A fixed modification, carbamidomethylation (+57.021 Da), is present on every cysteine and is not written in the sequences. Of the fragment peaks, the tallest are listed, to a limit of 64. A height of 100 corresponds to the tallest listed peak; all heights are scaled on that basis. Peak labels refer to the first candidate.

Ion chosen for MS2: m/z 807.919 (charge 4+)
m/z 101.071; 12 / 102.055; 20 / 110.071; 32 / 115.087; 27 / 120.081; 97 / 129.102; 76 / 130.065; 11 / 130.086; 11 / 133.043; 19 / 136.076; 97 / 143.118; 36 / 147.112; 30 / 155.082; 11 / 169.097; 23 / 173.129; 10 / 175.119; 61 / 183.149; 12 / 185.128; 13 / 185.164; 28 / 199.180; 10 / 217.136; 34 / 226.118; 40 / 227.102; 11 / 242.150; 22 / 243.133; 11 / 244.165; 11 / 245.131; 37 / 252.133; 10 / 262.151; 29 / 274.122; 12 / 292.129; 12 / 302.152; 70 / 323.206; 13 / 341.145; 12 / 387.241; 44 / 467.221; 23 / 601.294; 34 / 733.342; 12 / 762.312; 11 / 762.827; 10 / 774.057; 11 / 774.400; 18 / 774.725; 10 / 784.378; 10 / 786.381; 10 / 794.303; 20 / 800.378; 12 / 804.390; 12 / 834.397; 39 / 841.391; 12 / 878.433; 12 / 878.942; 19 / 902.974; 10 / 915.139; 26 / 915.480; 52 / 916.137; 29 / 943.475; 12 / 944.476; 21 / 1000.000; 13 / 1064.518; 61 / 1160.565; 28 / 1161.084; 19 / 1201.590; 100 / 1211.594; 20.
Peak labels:
1201.590 y10+
136.076 Imm-Y
1064.518 y9+
175.119 y1+
915.480 y24+++
226.118 b3+
601.294 y10++
110.071 Imm-H
467.221 b6-H2O+
944.476 y25+++
102.055 Imm-E
1211.594 y21++
878.942 y15++
1161.084 y20++
774.400 y20+++
1000.000 y17++
323.206 PPK internal
101.071 a2+
943.475 y16++
804.390 y7+
786.381 y7-H2O+
First choice: AGPATSPPKTPPQLEALQ[+0.9840]ELHPYMEGAQLR - fair or AGPATSPPKTPPQLEALQELHPYMEGAQLR isolated at M+1 - speculative or AGPATSPPKTPPQ[+0.9840]LEALQELHPYMEGAQLR - speculative

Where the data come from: Sampled organism(s): Homo sapiens. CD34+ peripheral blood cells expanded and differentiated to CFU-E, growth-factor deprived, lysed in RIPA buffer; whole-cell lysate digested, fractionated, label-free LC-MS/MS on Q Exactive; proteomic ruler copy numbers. Sample details: strain: primary erythroid progenitor (CFU-E) cells; material: whole cell lysate; clinical group: healthy donor; treatment: unstimulated, growth factor deprived; method: label-free LC-MS/MS, Q Exactive. The proteins had been digested by trypsin. Method used for fragmentation: HCD.